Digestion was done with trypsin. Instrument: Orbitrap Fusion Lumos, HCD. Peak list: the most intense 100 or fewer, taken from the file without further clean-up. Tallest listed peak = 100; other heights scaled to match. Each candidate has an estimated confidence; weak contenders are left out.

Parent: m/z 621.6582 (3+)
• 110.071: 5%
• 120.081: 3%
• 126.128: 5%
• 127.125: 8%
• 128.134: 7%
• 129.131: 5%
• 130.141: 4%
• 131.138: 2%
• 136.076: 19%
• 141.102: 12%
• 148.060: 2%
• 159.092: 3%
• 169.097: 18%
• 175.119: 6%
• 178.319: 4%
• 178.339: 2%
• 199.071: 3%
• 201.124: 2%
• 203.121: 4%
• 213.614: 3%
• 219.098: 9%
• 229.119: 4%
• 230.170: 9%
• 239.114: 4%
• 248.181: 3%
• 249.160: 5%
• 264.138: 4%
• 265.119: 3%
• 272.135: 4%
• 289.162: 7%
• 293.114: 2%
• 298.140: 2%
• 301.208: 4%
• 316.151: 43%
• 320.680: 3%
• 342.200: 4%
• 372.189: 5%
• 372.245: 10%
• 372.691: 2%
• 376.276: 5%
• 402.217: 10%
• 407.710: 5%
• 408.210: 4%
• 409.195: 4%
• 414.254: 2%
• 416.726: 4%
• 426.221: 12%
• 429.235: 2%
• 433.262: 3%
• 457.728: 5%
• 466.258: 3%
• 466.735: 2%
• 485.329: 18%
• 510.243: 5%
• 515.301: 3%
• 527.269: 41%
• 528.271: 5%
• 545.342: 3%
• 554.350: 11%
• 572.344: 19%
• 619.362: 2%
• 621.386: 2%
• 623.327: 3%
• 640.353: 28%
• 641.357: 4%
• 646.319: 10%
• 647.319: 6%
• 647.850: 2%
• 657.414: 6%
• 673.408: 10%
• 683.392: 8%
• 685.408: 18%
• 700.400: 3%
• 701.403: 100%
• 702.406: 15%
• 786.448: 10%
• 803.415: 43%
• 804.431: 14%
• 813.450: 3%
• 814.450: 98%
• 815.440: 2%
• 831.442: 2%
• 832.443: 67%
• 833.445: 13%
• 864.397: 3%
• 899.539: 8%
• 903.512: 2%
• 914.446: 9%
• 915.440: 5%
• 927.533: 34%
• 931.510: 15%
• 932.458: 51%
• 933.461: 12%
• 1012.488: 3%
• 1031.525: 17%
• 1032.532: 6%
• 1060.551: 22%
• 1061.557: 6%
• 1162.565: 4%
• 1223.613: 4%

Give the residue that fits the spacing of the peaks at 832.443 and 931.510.
Between the peaks lies a gap of 99.067, matching valine (V), for which the residue mass is 99.068.

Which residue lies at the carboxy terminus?
R (arginine).

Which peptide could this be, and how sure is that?
[TMT6plex]-AALSEMVEYITHNR 0.99

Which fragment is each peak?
{"175.119": "y1", "289.162": "y2", "426.221": "y3", "213.614": "y3^2", "527.269": "y4", "264.138": "y4^2", "640.353": "y5", "320.680": "y5^2", "803.415": "y6", "932.458": "y7", "466.735": "y7^2", "1031.525": "y8", "1162.565": "y9", "301.208": "b1", "372.245": "b2", "485.329": "b3", "701.403": "b5", "832.443": "b6", "931.510": "b7", "1060.551": "b8", "1223.613": "b9", "272.135": "y2-NH3", "408.210": "y3-H2O", "409.195": "y3-NH3", "510.243": "y4-NH3", "623.327": "y5-NH3", "914.446": "y7-H2O", "457.728": "y7-H2O^2", "554.350": "b4-H2O", "683.392": "b5-H2O", "673.408": "a5", "903.512": "a7", "201.124": "int. LS", "229.119": "int. VE", "239.114": "int. TH", "265.119": "int. EY-CO", "293.114": "int. EY", "110.071": "imm(H)", "136.076": "imm(Y)", "230.170": "tag ion", "126.128": "reporter ion", "127.125": "reporter ion", "128.134": "reporter ion", "129.131": "reporter ion", "130.141": "reporter ion", "131.138": "reporter ion", "528.271": "y4 isotope", "641.357": "y5 isotope", "702.406": "b5 isotope", "833.445": "b6 isotope", "933.461": "y7 isotope", "1032.532": "y8 isotope", "1061.557": "b8 isotope"}

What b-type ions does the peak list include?
b1, b2, b3, b5, b6, b7, b8 and b9.

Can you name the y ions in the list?
y1, y2, y3, y4, y5, y6, y7, y8 and y9.

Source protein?
Serine/threonine-protein phosphatase 2A 56 kDa regulatory subunit gamma isoform (PPP2R5C, Q13362), residues 71 to 84.